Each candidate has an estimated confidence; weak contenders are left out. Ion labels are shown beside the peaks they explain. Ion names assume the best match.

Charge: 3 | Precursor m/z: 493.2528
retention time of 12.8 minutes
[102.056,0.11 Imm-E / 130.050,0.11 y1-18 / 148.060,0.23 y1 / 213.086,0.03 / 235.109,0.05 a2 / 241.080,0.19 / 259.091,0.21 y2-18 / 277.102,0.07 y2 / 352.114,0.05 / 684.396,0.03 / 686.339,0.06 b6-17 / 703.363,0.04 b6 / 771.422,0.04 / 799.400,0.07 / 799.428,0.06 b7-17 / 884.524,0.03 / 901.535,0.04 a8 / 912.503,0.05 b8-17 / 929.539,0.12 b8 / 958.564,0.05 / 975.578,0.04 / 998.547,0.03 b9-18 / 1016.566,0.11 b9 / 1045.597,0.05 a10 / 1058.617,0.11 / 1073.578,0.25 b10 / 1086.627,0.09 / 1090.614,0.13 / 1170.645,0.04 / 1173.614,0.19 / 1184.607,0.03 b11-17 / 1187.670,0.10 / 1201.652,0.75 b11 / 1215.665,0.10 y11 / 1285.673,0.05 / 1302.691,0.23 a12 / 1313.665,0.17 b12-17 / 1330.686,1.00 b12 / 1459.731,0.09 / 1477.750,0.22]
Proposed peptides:
1. DFRGARILSGQEE - confident, 99%
Modifications: none; Molecular formula: C62H100N20O22; Intensity explained: 71%; Precursor neutral mass: 1476.737 Da; Order not shown by the fragments: D1-F2, R3-R6

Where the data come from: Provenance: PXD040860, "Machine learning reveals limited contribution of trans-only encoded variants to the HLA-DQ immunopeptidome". The sample was prepared from Homo sapiens. Experimental condition: run type: fraction series; strain: IHW09090; material: HLA-homozygous B lymphoblastoid cells; medium: RPMI with 15% fetal bovine serum and sodium pyruvate; extract: HLA-DQ-bound peptides (SPVL3 antibody affinity eluate); fraction: RP-HPLC fraction 19. Enzyme: none (no digestion step). Data acquired on TripleTOF 5600.